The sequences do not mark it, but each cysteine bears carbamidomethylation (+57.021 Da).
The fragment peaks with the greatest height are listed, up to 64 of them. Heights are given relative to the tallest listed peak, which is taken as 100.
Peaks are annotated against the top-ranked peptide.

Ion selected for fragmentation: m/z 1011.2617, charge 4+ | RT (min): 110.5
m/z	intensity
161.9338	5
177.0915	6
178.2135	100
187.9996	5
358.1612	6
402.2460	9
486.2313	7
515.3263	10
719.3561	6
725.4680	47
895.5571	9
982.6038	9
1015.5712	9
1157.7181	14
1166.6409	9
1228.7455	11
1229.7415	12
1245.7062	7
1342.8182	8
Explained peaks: 725.47 -> y6+ | 515.33 -> y4+ | 402.25 -> y3+ | 1166.64 -> y12-NH3+ | 982.60 -> y9+ | 358.16 -> b3+
Call: DLEQDEAFIPVGESLK[GG]DLIDQSQSSGSGSGLPLLVQR (confidence 0.60) or another sequence or form (confidence 0.40)

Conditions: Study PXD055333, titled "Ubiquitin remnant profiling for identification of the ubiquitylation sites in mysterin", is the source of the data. The sample is from Homo sapiens. HEK293T lysates trypsin-digested; K-ε-GG ubiquitin remnant peptides enriched (PTMScan kit); EASY-nLC 1200 C18 120-min gradient; Orbitrap Fusion Lumos DDA, HCD 30%. Recorded for this sample: strain: HEK293T; material: cells; genotype: mysterin RZ finger mutant (H4509A) overexpression; extract: K-ε-GG ubiquitin remnant peptide enrichment. Proteolysis was carried out with trypsin. Recorded with HCD fragmentation (instrument: Orbitrap Fusion Lumos).